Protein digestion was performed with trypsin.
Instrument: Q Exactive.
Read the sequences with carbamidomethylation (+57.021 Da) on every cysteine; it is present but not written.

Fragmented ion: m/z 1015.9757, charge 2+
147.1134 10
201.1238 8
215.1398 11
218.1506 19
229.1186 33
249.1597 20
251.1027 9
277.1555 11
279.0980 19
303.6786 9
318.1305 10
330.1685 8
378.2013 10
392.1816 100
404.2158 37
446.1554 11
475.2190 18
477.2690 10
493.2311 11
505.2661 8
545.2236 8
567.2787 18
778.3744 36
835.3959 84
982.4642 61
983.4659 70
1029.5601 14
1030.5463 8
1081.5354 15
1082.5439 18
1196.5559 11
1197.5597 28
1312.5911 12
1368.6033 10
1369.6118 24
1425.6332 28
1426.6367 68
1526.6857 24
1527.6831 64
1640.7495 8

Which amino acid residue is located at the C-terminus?
Lysine [K].

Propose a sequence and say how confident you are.
IDYLTGGDDVFGPNYGEAK
Match probability: 99%
Other contenders: none in contention

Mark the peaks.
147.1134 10 y1
201.1238 8 a2
215.1398 11 int. LT
218.1506 19 y2
229.1186 33 b2
249.1597 20 int. YL-CO
251.1027 9 int. DY-CO
277.1555 11 int. YL
279.0980 19 int. DY
303.6786 9 n/a
318.1305 10 n/a
330.1685 8 y3-NH3
378.2013 10 int. YLT
392.1816 100 b3
404.2158 37 y4
446.1554 11 n/a
475.2190 18 n/a
477.2690 10 a4
493.2311 11 int. DYLT
505.2661 8 b4
545.2236 8 n/a
567.2787 18 y5
778.3744 36 y7
835.3959 84 n/a
982.4642 61 y9
983.4659 70 y9 13C
1029.5601 14 n/a
1030.5463 8 n/a
1081.5354 15 y10
1082.5439 18 y10 13C
1196.5559 11 b11
1197.5597 28 n/a
1312.5911 12 n/a
1368.6033 10 y13
1369.6118 24 n/a
1425.6332 28 y14
1426.6367 68 n/a
1526.6857 24 y15
1527.6831 64 n/a
1640.7495 8 n/a

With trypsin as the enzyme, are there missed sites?
Zero.

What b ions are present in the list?
b2, b3, b4 and b11.

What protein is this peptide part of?
Glycine/betaine ABC transporter substrate-binding protein (WJ35_27705, A0A1B4LNI1, Burkholderia ubonensis), residues 215 to 233; number of other genes with the same peptide: 7.